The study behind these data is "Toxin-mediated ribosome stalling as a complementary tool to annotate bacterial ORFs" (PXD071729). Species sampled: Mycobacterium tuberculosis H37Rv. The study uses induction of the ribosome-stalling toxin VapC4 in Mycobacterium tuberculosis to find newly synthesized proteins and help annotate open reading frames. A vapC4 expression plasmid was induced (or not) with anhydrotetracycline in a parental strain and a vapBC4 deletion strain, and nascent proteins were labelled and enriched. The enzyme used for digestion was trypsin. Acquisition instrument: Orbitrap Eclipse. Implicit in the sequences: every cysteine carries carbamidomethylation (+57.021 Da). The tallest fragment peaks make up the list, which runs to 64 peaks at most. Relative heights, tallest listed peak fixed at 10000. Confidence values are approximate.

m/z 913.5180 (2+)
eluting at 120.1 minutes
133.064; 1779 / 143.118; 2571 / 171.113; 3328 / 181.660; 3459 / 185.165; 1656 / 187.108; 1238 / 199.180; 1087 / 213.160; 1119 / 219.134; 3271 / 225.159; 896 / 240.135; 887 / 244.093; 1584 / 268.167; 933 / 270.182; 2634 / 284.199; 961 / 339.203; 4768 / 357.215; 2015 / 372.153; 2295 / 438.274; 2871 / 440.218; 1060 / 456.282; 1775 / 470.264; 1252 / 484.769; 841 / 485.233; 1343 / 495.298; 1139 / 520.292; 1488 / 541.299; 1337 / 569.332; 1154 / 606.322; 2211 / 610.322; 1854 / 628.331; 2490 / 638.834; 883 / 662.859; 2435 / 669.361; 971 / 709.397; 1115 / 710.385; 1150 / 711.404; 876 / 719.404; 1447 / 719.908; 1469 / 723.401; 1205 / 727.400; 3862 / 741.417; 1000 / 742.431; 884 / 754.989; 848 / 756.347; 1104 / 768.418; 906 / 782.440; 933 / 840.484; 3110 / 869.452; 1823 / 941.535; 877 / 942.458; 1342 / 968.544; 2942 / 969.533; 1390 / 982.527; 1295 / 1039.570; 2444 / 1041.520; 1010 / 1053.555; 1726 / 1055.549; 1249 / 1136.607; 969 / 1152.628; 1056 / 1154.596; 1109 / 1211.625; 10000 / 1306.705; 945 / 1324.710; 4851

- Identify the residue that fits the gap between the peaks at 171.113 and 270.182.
  The gap comes to 99.069. The residue that fits is valine (V), residue mass 99.068.

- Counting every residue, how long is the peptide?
  19 amino acid residues.

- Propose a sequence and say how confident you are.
  VAVSVGDVIQAGDLIAVIS
Assignment confidence: secure, 99%
Could also be: none

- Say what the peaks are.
  a2 at 143.12, b2 at 171.11, VI-CO internal at 185.17, VS internal at 187.11, VI internal at 213.16, y2 at 219.13, AGD internal at 244.09, b3 at 270.18, IAV internal at 284.20, b4-H2O at 339.20, b4 at 357.22, QAGD internal at 372.15, b5-H2O at 438.27, b5 at 456.28, b6-H2O at 495.30, b7-H2O at 610.32, b7 at 628.33, b8 at 727.40, b9 at 840.48, b10 at 968.54, y10-NH3 at 969.53, b13 at 1211.63, b14-H2O at 1306.71, b14 at 1324.71